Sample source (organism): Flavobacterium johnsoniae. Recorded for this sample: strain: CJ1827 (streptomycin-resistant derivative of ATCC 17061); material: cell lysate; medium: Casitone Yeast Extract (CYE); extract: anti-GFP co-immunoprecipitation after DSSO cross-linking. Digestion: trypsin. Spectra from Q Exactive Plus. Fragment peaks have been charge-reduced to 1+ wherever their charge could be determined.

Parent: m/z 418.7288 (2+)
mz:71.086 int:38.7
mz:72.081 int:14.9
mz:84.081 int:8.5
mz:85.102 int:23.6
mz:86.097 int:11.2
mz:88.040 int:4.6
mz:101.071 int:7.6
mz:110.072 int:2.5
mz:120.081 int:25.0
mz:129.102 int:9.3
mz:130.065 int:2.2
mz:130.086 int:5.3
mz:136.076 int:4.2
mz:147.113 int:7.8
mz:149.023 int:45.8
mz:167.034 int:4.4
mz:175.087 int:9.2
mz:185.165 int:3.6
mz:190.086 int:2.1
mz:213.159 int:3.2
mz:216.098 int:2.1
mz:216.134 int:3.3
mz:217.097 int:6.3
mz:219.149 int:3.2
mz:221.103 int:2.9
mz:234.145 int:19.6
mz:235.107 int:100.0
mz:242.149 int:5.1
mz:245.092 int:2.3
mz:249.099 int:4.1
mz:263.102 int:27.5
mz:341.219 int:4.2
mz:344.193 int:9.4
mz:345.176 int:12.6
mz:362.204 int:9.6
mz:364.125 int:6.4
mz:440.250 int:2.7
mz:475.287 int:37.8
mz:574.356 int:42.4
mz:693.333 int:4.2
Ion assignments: 72.08 = V immonium; 84.08 = K-NH3 immonium; 86.10 = L/I immonium; 88.04 = a1; 101.07 = Q immonium; 120.08 = F immonium; 129.10 = y1-H2O; 130.09 = y1-NH3; 147.11 = y1; 185.17 = internal-VL-CO; 213.16 = internal-VL; 216.10 = internal-QS; 216.13 = y2-H2O; 234.15 = y2; 235.11 = a2; 242.15 = internal-LQ; 245.09 = b2-H2O; 263.10 = b2; 341.22 = internal-VLQ; 344.19 = y3-H2O; 345.18 = y3-NH3; 362.20 = y3; 475.29 = y4; 574.36 = y5
Candidates, best first:
1. DFVLQSK (99%)
Mods: none; Theoretical neutral mass: 835.4440 Da; Bond coverage: 5 of 6; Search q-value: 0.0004; Residues whose order the peaks leave open: D1-F2